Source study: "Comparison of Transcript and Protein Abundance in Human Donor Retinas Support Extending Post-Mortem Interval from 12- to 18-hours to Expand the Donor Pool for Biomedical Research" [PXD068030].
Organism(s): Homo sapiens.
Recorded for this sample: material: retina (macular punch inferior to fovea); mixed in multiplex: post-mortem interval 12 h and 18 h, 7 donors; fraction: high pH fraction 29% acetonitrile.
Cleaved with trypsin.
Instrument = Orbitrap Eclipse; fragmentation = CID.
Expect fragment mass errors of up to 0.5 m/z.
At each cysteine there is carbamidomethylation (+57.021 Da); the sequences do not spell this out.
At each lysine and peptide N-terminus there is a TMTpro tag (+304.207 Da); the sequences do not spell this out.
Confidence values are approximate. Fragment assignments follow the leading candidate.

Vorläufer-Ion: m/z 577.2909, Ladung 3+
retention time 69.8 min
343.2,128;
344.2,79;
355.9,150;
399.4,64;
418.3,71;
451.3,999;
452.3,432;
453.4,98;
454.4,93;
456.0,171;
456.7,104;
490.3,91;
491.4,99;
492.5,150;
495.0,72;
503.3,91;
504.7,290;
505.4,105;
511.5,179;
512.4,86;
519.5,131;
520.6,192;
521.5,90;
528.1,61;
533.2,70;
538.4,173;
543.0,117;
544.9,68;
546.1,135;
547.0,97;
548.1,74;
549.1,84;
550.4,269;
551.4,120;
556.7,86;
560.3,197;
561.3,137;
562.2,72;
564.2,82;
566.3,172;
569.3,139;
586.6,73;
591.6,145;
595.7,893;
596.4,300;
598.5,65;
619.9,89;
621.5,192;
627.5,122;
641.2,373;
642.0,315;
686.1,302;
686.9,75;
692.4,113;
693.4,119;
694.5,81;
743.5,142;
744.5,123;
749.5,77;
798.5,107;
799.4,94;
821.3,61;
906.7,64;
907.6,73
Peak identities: 560.3: y5-NH3, 343.2: y3, 692.4: y6, 490.3: y4
Best hit: M[Oxidation]VDMLQDSFPAR
Probability correct: 0.70
Next best: MVDM[Oxidation]LQDSFPAR (prob. 0.20)
The fragments leave the site open.
Source protein: Retinaldehyde-binding protein 1 (RLBP1, P12271) | Taxon: Homo sapiens | Observed mass: 1728.851 Da